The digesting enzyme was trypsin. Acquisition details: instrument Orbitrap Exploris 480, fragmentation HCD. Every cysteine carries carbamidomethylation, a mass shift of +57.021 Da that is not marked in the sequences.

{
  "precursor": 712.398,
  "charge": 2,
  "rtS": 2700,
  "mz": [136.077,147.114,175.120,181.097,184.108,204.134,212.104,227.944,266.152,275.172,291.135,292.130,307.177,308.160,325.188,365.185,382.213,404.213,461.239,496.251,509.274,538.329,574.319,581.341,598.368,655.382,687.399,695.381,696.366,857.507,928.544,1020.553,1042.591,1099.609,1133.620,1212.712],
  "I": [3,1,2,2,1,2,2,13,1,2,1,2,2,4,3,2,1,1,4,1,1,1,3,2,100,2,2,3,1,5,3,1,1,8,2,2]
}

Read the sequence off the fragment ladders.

The uncharged mass of the precursor at m/z 712.398 (2+) is 1422.781 Da.

Start at 19.018 (water plus a proton) and follow the y series from the C-terminus:
y1 147.114: +128.096 = K
y2 204.134: +57.020 = G
y3 275.172: +71.038 = A
y4 404.213: +129.041 = E
y5 461.239: +57.026 = G
y6 574.319: +113.080 = L/I
y7 687.399: +113.080 = L/I
y9 857.507: +170.108 = tentatively A + V, or G + L/I, order unknown
y10 928.544: +71.037 = A
y11 1042.591: +114.047 = N
y12 1099.609: +57.018 = G
y13 1212.712: +113.103 = L/I
Gap between the last y ion and the whole peptide (MH+): 211.08 = tentatively N + P, order unknown

The b-ion series, read from the N-terminus, with a start of 1.007 (one proton):
b2 212.104: +211.097 = tentatively N + P, order unknown
b3 325.188: +113.084 = L/I
b4 382.213: +57.025 = G
b5 496.251: +114.038 = N

The steps fix (211.097 Da)LGNA(170.108 Da)LLGEAGK, where a mass stands for residues that they leave open. Any L could be I.

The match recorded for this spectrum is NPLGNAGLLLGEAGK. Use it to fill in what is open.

211.097 = NP (calculated 211.096)
170.108 = GL (calculated 170.106)
The peptide's calculated mass is 1422.783 Da.

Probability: 99%
Fragment assignments: 1099.609 [y12], 857.507 [y9], 308.160 [b3-NH3], 461.239 [y5], 574.319 [y6], 325.188 [b3], 928.544 [y10], 307.177 [b3-H2O], 687.399 [y7], 1212.712 [y13], 275.172 [y3], 655.382 [y14^2], 212.104 [b2], 365.185 [b4-NH3], 204.134 [y2], 1042.591 [y11], 184.108 [a2], 382.213 [b4], 496.251 [b5], 404.213 [y4], 147.114 [y1]